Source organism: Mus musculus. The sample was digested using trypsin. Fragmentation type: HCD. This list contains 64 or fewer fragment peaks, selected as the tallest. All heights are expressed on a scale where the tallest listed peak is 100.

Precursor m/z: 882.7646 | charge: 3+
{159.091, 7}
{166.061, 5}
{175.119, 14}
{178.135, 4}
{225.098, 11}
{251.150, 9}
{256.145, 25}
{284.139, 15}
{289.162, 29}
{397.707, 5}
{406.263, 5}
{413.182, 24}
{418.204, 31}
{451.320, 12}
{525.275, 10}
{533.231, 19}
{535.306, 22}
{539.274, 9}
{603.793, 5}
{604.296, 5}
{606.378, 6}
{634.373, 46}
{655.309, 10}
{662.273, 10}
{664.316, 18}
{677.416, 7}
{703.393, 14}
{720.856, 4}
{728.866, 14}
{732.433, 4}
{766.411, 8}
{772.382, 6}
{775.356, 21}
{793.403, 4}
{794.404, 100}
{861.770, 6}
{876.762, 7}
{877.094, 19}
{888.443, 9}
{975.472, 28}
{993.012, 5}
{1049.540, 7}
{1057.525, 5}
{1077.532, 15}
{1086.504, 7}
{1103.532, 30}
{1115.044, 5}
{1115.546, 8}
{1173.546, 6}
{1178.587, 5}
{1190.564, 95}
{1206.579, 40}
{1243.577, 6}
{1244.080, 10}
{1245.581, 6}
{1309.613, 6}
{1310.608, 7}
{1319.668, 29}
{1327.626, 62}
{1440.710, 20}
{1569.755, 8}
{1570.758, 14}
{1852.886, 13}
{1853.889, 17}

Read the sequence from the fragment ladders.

Precursor (3+) at m/z 882.7646: neutral mass 2645.272 Da.

y ladder as read from the C-terminus, with water plus a proton (19.018) as the base:
y1 175.119: +156.101 = R
y2 289.162: +114.043 = N
y3 418.204: +129.042 = E
y4 533.231: +115.027 = D
y5 662.273: +129.042 = E
y6 775.356: +113.083 = L/I
y7 888.443: +113.087 = L/I
y8 975.472: +87.029 = S
y9 1103.532: +128.060 = Q
y10 1190.564: +87.032 = S
y11 1327.626: +137.062 = H
y12 1440.710: +113.084 = L/I
y13 1569.755: +129.045 = E
y15 1852.886: +283.131 = a gap (could be P + W, in either order)
How far from the last y ion to MH+? 793.39 = a gap, not read here

The b-ion series, read from the N-terminus, with a start of 1.007 (one proton):
b1 406.263: +405.256 = T with the terminal +304.21
b2 535.306: +129.043 = E
b3 634.373: +99.067 = V
b4 794.404: +160.031 = C(+57.02)
b6 1077.532: +283.128 = a gap (could be P + W, in either order)
b7 1206.579: +129.047 = E
b8 1319.668: +113.089 = L/I

What the steps support is [+304.2071]-TEVC[+57.0215][283.128 Da]ELHSQSLLEDENR; they leave the rest open. L is written for L/I.

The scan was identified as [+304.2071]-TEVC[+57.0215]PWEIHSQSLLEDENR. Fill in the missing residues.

283.128: PW, 283.132 by calculation
Total: 2645.272 Da calculated, 2645.272 Da from the precursor.

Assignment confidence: almost certain
Explained peaks: 175.119 (y1), 289.162 (y2), 418.204 (y3), 533.231 (y4), 662.273 (y5), 775.356 (y6), 888.443 (y7), 975.472 (y8), 1103.532 (y9), 1190.564 (y10), 1327.626 (y11), 664.316 (y11²⁺), 1440.710 (y12), 720.856 (y12²⁺), 1569.755 (y13), 1852.886 (y15), 406.263 (b1), 535.306 (b2), 634.373 (b3), 794.404 (b4), 1077.532 (b6), 1206.579 (b7), 1319.668 (b8), 728.866 (b9²⁺), 772.382 (b10²⁺), 993.012 (b14²⁺), 1057.525 (b15²⁺), 1115.044 (b16²⁺), 1086.504 (y9-NH3), 1173.546 (y10-NH3), 1309.613 (y11-H2O), 1310.608 (y11-NH3), 655.309 (y11-H2O²⁺), 606.378 (a3), 766.411 (a4), 1049.540 (a6), 1178.587 (a7), 876.762 (precursor-H2O³⁺), 877.094 (precursor-NH3³⁺), 225.098 (int. HS), 251.150 (int. IH), 256.145 (int. PW-CO), 284.139 (int. PW), 413.182 (int. PWE), 159.091 (immonium W), 1115.546 (b16²⁺ isotope), 1570.758 (y13 isotope), 1853.889 (y15 isotope)